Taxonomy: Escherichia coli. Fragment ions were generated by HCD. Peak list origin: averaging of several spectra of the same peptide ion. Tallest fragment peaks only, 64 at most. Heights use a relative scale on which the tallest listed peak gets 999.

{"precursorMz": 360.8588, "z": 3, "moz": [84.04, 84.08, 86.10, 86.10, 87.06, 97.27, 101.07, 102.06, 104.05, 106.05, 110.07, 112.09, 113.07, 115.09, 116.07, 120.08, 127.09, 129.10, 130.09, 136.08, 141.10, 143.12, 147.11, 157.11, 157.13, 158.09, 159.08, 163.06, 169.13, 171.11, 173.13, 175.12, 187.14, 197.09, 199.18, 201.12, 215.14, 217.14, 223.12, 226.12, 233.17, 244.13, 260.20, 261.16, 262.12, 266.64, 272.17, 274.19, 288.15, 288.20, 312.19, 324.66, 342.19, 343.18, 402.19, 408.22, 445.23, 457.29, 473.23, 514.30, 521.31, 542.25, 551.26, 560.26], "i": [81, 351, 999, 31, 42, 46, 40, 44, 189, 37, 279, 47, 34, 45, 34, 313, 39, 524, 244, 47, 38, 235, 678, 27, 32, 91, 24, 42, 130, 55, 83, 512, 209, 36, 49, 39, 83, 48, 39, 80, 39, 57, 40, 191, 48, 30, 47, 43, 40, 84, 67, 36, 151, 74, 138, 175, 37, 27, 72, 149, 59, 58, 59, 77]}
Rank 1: MRNASLFNK
Probability: 0.99
PTMs: none | Protein: Dipeptidyl carboxypeptidase (dcp, P24171) | Position in protein: 536-544
Fragment annotation: y1 (147.11), y2 (261.16), y3 (408.22), y4 (521.31), b2 (288.15), b3 (402.19), b4 (473.23), b5 (560.26), y1-H2O (129.10), y1-NH3 (130.09), y2-NH3 (244.13), b5-H2O (542.25), a4 (445.23), int(AS) (159.08), int(SL-CO) (173.13), int(SL) (201.12), int(FN) (262.12), int(RNA) (342.19), immonium K-NH3 (84.08), immonium L/I (86.10), immonium N (87.06), immonium M (104.05), immonium R-NH3 (112.09), immonium F (120.08)